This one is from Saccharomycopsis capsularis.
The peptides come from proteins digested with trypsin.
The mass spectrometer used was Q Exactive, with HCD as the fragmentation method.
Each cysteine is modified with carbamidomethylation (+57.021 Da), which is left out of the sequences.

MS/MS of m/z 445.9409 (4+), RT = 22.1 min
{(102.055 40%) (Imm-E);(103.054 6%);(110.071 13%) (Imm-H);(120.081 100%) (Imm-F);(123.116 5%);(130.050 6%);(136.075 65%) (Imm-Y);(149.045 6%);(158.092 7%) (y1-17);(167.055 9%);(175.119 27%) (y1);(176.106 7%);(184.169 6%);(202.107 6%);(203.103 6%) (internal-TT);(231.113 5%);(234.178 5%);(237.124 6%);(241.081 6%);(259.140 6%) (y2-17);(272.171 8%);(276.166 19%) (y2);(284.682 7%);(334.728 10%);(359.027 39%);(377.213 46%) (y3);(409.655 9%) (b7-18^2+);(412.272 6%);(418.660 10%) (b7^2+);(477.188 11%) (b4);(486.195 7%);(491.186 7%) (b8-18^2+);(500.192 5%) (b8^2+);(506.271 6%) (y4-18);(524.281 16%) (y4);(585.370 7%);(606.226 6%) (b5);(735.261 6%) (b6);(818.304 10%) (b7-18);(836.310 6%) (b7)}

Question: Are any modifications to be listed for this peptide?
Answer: None to report.

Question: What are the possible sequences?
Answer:
1. SDHHEETYEEFTTR, secure, 99%